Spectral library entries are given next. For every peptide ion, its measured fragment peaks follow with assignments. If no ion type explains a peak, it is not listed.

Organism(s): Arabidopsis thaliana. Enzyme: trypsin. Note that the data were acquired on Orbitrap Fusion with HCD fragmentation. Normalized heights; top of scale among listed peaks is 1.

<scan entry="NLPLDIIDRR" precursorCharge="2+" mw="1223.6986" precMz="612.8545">
<MZ>86.096 175.119 183.149 200.139 211.144 228.134 313.209 314.194 325.186 326.170 331.219 336.710 394.224 429.219 439.253 446.245 490.285 490.779 499.292 542.301 553.297 555.833 559.329 603.846 604.341 649.351 654.404 655.386 666.377 667.363 672.412 769.430 770.411 787.433 883.496 894.488 900.521 979.561 980.546 997.573 1050.585</MZ>
<ab>0.06 0.17 0.06 0.45 0.05 0.10 0.06 0.03 0.08 0.20 0.42 0.24 0.03 0.03 0.06 0.02 0.03 0.16 1.00 0.02 0.03 0.08 0.02 0.06 0.29 0.02 0.04 0.03 0.02 0.16 0.13 0.03 0.08 0.03 0.04 0.04 0.02 0.10 0.19 0.14 0.03</ab>
<annotation>"L/I immonium" "y1" "int(LP-CO)" "a2" "int(LP)" "b2" "y2-H2O" "y2-NH3" "b3" "int(PLD)" "y2" "y5^2+" "y6^2+" "y3-NH3" "int(LPLD)" "y3" "y8-H2O^2+" "y8-NH3^2+" "y8^2+" "y4-NH3" "b5" "y9^2+" "y4" "parent-H2O^2+" "parent-NH3^2+" "b6-NH3" "y5-H2O" "y5-NH3" "b6" "int(PLDIID)" "y5" "y6-H2O" "y6-NH3" "y6" "y7-NH3" "b8" "y7" "y8-H2O" "y8-NH3" "y8" "b9"</annotation>
</scan>
Assignment confidence: near certain, 99%